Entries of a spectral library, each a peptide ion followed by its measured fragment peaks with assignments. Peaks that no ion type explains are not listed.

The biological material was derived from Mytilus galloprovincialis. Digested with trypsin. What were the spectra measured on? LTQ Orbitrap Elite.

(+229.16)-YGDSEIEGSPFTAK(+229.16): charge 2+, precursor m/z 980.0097
> 1167.54;116 [b9]
> 1080.49;88 [b8]
> 1065.57;47 [y8]
> 1023.48;150 [b7]
> 936.53;57 [y7]
> 894.44;107 [b6]
> 792.48;307 [y5]
> 781.36;470 [b5]
> 753.36;180 [a5]
> 695.43;44 [y4]
> 652.31;62 [b4]
> 624.32;58 [a4]
> 565.28;417 [b3]
> 548.36;130 [y3]
> 450.26;57 [b2]
> 447.31;185 [y2]
> 393.23;120 [b1]
> 376.28;248 [y1]
> 365.24;78 [a1]
> 230.17;999 [tag ion]
> 136.07;53 [Imm-Y]
Reliability: secure

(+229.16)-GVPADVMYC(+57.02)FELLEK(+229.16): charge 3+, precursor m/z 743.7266
> 1062.54;48 [b8]
> 899.48;363 [b7]
> 860.52;46 [y5]
> 768.44;519 [b6]
> 740.45;52 [a6]
> 731.48;109 [y4]
> 669.38;999 [b5]
> 618.40;228 [y3]
> 554.35;68 [b4]
> 505.32;303 [y2]
> 386.26;256 [b2]
> 376.28;190 [y1]
> 358.26;148 [a2]
> 324.10;44 [internal YC(+57.02)]
> 287.19;52 [b1]
> 284.12;61 [internal PAD]
> 277.12;65 [internal FE]
> 230.17;178 [tag ion]
> 136.08;287 [Imm-Y]
> 133.04;79 [Imm-C(cam)]
> 120.08;138 [Imm-F]
> 104.05;64 [Imm-M]
Reliability: secure

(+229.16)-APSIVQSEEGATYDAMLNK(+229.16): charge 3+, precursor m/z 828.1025
> 920.50;141 [y6]
> 912.53;127 [b7]
> 825.50;317 [b6]
> 805.48;92 [y5]
> 734.44;111 [y4]
> 697.44;527 [b5]
> 603.40;265 [y3]
> 598.38;999 [b4]
> 570.38;221 [a4]
> 490.32;369 [y2]
> 485.29;238 [b3]
> 376.28;218 [y1]
> 301.21;220 [b1]
> 230.17;896 [tag ion]
> 136.08;118 [Imm-Y]
Reliability: secure